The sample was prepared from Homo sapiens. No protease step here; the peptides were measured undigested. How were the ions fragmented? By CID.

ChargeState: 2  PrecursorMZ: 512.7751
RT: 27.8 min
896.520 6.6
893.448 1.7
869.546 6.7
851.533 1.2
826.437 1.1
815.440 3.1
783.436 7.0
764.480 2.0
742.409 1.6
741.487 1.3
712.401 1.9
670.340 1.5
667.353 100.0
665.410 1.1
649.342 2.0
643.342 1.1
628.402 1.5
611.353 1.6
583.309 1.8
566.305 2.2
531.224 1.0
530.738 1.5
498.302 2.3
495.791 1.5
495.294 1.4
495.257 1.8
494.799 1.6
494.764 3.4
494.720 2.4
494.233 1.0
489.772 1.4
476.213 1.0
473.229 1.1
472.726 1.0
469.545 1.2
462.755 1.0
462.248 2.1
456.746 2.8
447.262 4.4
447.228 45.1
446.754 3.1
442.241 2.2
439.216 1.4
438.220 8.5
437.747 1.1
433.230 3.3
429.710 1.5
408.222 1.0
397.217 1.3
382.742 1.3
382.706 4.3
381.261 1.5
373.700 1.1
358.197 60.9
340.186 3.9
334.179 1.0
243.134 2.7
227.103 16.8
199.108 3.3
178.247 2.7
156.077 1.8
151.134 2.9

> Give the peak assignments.
358.197: y3 +PEL
583.309: y5 +PQ
670.340: y6 +S
826.437: y7 +R
462.248: y8(2+) +P
199.108: b2 +TP
442.241: b4 +RS
667.353: b6 +PQ
334.179: b6(2+)
382.706: b7(2+) +P
893.448: b8 +E
447.228: b8(2+)
243.134: y2-H2O
340.186: y3-H2O
649.342: b6-H2O
373.700: b7-H2O(2+)
438.220: b8-H2O(2+)
227.103: int. PE
566.305: int. PRSPQ

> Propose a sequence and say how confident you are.
TPRSPQPEL - high, 99%
Probable co-eluting peptide: KLATTILQH/2 at m/z 512.81, with y1 156.077, y3 397.217, y5 611.353, b6 628.402, y6 712.401, b7 741.487, y7 783.436, b8 869.546, y8 896.520